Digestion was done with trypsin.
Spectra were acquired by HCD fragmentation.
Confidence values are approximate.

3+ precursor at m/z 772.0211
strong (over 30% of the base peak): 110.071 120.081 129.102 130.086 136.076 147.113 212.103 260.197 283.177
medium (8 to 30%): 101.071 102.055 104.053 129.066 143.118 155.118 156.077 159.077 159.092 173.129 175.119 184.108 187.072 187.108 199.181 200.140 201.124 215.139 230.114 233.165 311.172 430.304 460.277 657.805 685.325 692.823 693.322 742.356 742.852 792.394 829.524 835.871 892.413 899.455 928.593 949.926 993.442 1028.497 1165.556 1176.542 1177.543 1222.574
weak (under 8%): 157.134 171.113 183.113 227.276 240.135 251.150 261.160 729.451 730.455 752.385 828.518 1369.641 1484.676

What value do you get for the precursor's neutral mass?
It is 2313.041 Da, since (m/z − 1.00728) × 3 gives that value.

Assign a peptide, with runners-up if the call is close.
AGTVSDLGEDFGHEFYEAELK (prob. 99%)

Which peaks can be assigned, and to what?
147.113 -> y1, 260.197 -> y2, 460.277 -> y4, 752.385 -> y6, 899.455 -> y7, 1028.497 -> y8, 1165.556 -> y9, 1222.574 -> y10, 1369.641 -> y11, 685.325 -> y11++, 1484.676 -> y12, 835.871 -> y14++, 892.413 -> y15++, 949.926 -> y16++, 993.442 -> y17++, 129.066 -> b2, 230.114 -> b3, 129.102 -> y1-H2O, 130.086 -> y1-NH3, 212.103 -> b3-H2O, 311.172 -> b4-H2O, 101.071 -> a2, 143.118 -> internal-LG-CO, 159.077 -> internal-GT, 171.113 -> internal-LG, 173.129 -> internal-TV-CO, 183.113 -> internal-TV-H2O, 187.072 -> internal-GE, 187.108 -> internal-VS, 201.124 -> internal-TV, 102.055 -> E immonium, 110.071 -> H immonium, 120.081 -> F immonium, 136.076 -> Y immonium

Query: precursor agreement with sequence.
The calculated m/z comes out at 772.0219, for an error of -1.0 ppm.

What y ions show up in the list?
y1, y2, y4, y6, y7, y8, y9, y10, y11, y12, y14, y15, y16 and y17.